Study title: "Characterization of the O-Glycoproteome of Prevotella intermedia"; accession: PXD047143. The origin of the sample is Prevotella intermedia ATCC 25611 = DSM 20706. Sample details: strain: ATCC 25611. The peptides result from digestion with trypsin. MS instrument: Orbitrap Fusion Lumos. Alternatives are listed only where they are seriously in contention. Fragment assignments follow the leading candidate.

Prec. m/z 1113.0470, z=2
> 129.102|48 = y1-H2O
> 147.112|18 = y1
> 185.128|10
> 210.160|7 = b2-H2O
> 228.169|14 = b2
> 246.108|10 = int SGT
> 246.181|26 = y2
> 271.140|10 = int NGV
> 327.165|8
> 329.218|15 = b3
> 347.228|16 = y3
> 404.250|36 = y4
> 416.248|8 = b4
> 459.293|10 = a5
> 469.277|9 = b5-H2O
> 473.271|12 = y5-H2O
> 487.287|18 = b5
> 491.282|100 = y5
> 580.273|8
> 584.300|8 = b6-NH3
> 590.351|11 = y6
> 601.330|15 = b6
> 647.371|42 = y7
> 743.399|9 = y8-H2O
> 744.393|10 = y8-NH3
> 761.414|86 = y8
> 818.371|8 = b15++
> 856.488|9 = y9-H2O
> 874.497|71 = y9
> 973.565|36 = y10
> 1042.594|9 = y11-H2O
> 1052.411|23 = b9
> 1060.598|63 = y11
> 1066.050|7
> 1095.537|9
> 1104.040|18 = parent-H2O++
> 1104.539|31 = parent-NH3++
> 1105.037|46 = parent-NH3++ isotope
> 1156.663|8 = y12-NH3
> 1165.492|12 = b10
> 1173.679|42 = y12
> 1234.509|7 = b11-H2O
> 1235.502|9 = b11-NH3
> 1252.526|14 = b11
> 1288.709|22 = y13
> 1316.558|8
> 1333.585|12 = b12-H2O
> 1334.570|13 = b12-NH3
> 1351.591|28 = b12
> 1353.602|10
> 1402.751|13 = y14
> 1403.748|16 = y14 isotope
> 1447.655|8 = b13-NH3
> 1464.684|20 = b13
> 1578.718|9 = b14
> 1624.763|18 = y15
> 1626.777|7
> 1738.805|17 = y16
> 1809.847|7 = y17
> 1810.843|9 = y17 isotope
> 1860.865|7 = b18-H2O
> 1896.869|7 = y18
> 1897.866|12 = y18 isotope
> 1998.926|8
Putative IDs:
- KVTSANC[Cysteinyl]NDLSVINGVSGTVK (0.90)
Elemental formula: C90H157N27O34S2; Theoretical neutral mass: 2224.0828 Da; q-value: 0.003; Residues whose order the peaks leave open: K1-V2